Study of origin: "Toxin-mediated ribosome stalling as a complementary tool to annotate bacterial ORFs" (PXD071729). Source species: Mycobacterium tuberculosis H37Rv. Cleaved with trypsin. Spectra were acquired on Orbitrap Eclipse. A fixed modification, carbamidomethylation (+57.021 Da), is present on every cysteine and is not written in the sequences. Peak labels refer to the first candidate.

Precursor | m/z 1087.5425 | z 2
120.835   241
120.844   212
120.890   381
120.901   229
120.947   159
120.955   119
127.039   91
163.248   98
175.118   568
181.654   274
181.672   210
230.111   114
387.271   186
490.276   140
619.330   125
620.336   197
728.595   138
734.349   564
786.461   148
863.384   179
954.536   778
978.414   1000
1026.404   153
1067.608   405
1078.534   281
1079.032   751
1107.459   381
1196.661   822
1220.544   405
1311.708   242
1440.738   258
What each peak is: {"y1": 175.118, "y3": 387.271, "y7": 786.461, "y9": 954.536, "y10": 1067.608, "y11": 1196.661, "y12": 1311.708, "y13": 1440.738, "b4": 490.276, "b5": 619.330, "b6": 734.349, "b7": 863.384, "b8": 978.414, "b9": 1107.459, "b10": 1220.544, "precursor-H2O²⁺": 1078.534, "precursor-NH3²⁺": 1079.032}
Proposed peptide: VFSREDEDELPAGVNELVR
Est. probability: 99%
Modifications: none | Intensity explained: 73% | Bonds covered: 10 of 18 | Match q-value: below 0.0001 | Residues whose order the peaks leave open: V1-R4, P11-A12, G13-E16, L17-V18